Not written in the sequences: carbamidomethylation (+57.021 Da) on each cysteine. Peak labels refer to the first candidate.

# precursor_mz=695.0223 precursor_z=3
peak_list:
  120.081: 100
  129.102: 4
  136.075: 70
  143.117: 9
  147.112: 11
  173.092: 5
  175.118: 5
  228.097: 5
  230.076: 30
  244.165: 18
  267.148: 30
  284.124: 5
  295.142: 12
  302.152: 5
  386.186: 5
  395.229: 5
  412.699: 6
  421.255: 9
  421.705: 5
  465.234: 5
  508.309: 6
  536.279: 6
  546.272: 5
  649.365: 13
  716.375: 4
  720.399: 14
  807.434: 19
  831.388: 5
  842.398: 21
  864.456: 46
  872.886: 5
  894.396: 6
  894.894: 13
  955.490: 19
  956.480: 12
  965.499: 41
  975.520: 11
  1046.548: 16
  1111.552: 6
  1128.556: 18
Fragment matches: 120.081 Imm-F; 136.075 Imm-Y; 175.118 y1+; 302.152 b2+; 386.186 b7++; 412.699 b8-H2O++; 421.255 y3+; 421.705 b8++; 536.279 y4+; 649.365 y5+; 720.399 y6+; 807.434 y7+; 842.398 b8+; 864.456 y8+; 955.490 b9+; 965.499 y9+; 1111.552 y10-NH3+; 1128.556 y10+
Assignment: [Acetyl]-MKPLDGSALYTGSALDFVR, 99%
PTMs: acetylation on the N-terminus
Elemental formula: C93H147N23O29S
Calculated monoisotopic mass: 2082.0456 Da
Backbone bonds with an ion: 12 of 18
Protein: Collagen alpha-3(VI) chain (COL6A3, P12111)
Protein positions: 515-533
Protein's organism: Homo sapiens
Neutral mass: 2082.045 Da
Residues whose order the peaks leave open: M1-K2, P3-S7, F17-V18

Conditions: In terms of species, the sample is from Homo sapiens. Sample conditions: fraction: 04. Enzyme used for proteolysis: trypsin. The experiment used HCD for fragmentation.